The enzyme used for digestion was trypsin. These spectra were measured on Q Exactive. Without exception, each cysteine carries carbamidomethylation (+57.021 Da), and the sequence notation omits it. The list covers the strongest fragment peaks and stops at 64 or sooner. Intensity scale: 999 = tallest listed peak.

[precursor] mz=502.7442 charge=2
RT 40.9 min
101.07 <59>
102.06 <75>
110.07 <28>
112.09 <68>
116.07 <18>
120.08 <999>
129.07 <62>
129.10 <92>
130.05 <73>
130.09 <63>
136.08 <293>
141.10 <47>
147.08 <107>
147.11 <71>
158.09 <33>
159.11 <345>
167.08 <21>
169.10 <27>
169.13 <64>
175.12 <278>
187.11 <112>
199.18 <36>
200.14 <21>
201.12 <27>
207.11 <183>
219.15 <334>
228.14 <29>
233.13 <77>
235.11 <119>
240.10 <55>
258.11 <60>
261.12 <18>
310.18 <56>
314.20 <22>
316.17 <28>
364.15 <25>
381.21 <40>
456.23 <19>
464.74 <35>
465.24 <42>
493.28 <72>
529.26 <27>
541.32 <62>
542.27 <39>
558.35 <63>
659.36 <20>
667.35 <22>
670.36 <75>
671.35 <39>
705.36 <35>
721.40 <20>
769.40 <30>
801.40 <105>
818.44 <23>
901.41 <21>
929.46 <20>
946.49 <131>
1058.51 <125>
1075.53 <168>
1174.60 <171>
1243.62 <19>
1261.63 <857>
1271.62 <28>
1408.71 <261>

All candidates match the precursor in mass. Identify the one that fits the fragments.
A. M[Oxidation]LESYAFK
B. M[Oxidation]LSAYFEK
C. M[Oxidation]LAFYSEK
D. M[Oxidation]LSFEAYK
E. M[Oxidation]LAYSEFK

M[Oxidation]LSFEAYK, labeled D. Matching b and y ions: 2 for A, 2 for B, 2 for C, 4 for D and 2 for E.

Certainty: firm, 98%
Fragment ions:
immonium F 120.08
immonium Y 136.08
y1-H2O 129.10
a2 233.13
immonium E 102.06
y1 147.11
y1-NH3 130.09
y2 310.18
y3 381.21
int. SFE 364.15
b2 261.12
Probable co-eluting peptide: VFSVEQMEQVRR, charge 3, m/z 503.26; its peaks: y1 175.12, y4 558.35, y6 818.44, y7 946.49, y8 1075.53, y9 1174.60, y10 1261.63, y11 1408.71